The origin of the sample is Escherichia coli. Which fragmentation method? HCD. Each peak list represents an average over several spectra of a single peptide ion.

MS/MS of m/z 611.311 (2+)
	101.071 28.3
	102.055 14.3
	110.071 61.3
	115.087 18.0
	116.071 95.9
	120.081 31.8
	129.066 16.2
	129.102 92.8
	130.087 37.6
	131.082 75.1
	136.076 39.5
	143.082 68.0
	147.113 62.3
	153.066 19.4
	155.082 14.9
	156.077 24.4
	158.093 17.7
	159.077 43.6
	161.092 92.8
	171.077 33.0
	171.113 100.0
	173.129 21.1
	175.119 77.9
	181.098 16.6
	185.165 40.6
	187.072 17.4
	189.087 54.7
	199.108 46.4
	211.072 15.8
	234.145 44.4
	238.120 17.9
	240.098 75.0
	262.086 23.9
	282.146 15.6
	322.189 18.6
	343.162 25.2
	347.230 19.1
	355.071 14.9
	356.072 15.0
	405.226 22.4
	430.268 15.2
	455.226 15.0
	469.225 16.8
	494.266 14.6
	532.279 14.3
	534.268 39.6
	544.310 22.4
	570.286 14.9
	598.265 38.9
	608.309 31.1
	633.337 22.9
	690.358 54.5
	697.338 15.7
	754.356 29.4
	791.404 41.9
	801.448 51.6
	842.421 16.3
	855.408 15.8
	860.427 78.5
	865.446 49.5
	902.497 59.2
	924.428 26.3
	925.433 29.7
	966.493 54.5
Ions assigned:
147.113 y1
234.145 y2
347.230 y3
494.266 y4
608.309 y5
865.446 y8
966.493 y9
532.279 y10²⁺
159.077 b2
129.102 y1-H2O
130.087 y1-NH3
430.268 y4-CH4SO
544.310 y5-CH4SO
791.404 y7-NH3
801.448 y8-CH4SO
902.497 y9-CH4SO
238.120 b3-H2O
131.082 a2
343.162 internal PTGS
570.286 internal PTGSIN
Matches:
- SAPTGSINM(ox)ISK - very strong
Calculated mass: 1220.6071 Da | Explained intensity: 34% | Bonds covered: 8 of 11